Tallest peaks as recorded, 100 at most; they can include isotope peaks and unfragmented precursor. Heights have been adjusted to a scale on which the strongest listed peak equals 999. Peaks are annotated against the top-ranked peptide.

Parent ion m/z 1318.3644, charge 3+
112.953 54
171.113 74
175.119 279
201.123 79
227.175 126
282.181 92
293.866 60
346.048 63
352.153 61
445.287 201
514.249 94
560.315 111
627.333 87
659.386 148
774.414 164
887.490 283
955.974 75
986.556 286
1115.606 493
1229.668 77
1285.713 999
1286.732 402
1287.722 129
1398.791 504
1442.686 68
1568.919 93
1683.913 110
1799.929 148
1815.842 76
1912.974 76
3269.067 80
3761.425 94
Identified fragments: 175.119 = y1; 445.287 = y4; 560.315 = y5; 659.386 = y6; 774.414 = y7; 887.490 = y8; 986.556 = y9; 1115.606 = y10; 1285.713 = y12; 1398.791 = y13; 1568.919 = y15; 1683.913 = y16; 201.123 = b2; 1815.842 = b17; 282.181 = b3-18; 955.974 = b18-18^2+; 171.113 = internal-GL; 227.175 = internal-IL
Leading candidate: ISVTYEGLVHDVEQGSTILLDDGLIGLEVLDVDAAKR
Certainty: 0.90
Molecular formula: C174H286N44O60 | Calculated monoisotopic mass: 3952.0681 Da | Precursor error: +0.8 ppm | Bonds covered: 14 of 36 | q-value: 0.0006 | Protein match: Pyruvate kinase (pyk, P80885) | Position in protein: 104-140 | Taxon: Bacillus subtilis | Observed mass: 3952.071 Da

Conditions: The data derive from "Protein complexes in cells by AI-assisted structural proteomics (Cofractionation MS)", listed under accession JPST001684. This one is from Bacillus subtilis subsp. subtilis str. 168. enzyme=trypsin. Analysis was carried out on Q Exactive.